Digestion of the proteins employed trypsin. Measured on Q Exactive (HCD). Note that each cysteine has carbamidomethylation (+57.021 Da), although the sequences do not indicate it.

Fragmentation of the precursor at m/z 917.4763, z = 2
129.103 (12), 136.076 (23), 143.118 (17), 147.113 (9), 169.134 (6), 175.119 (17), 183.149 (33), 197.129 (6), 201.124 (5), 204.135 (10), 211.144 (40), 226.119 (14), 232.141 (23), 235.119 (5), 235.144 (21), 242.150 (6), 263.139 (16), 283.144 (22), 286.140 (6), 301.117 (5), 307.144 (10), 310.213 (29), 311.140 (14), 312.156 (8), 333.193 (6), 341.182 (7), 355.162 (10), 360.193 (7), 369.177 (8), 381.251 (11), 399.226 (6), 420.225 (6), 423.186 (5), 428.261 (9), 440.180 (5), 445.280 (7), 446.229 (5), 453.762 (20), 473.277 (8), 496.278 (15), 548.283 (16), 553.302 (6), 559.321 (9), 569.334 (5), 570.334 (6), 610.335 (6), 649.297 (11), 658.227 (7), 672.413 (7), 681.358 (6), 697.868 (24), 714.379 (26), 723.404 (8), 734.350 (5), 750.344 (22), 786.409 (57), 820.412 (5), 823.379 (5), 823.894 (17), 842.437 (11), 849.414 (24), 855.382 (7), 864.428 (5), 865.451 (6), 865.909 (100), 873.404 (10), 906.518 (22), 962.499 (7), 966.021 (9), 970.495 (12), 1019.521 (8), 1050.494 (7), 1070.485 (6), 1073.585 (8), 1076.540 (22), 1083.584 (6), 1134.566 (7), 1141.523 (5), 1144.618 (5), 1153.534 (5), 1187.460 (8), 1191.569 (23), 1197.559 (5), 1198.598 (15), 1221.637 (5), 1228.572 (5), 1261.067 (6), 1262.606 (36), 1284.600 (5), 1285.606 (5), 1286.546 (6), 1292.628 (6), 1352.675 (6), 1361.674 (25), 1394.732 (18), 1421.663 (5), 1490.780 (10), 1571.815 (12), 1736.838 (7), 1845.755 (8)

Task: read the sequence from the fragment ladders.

At charge 2+, a precursor m/z of 917.4763 gives a neutral mass of 1832.938 Da.

y ladder from the C-terminus, baseline water + proton = 19.018:
y1 147.113: +128.095 = K
y2 307.144: +160.031 = C(+57.02)
y3 420.225: +113.081 = L/I
y? 649.297: +229.072 = a gap (could be D + N, in either order)
y? 750.344: +101.047 = T
y? 849.414: +99.070 = V
y? 962.499: +113.085 = L/I
y? 1019.521: +57.022 = G
y? 1076.540: +57.019 = G
y? 1191.569: +115.029 = D
y? 1262.606: +71.037 = A
y? 1361.674: +99.068 = V
y? 1571.815: +210.141 = a gap (could be L/I + P, in either order)
MH+ exceeds the last y ion by 262.13, corresponding to a gap (could be V + Y, in either order)

b series | from N-terminus | start H+ (1.007):
b2 263.139: +262.132 = a gap (could be V + Y, in either order)
b3 360.193: +97.054 = P
b4 473.277: +113.084 = L/I

What the steps support is (262.132 Da)PLVADGGLVT(229.072 Da)LCK; they leave the rest open. Each L may be isoleucine.

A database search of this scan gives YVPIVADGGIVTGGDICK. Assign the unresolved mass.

YV weighs 262.132, for the gap of 262.132.
GGD weighs 229.070, for the gap of 229.072.
Whole peptide: calculated 1832.934 Da, measured 1832.938.

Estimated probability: 0.99
Peak annotations:
129.103	y1-H2O
136.076	immonium Y
147.113	y1
235.144	a2
263.139	b2
286.140	int VAD
307.144	y2
310.213	int VPI
360.193	b3
381.251	int PIVA
399.226	int IVAD
420.225	y3
445.280	a4
473.277	b4
496.278	int PIVAD
553.302	int PIVADG
649.297	y6
750.344	y7
786.409	y16^2
849.414	y8
962.499	y9
1019.521	y10
1076.540	y11
1191.569	y12
1262.606	y13
1361.674	y14
1571.815	y16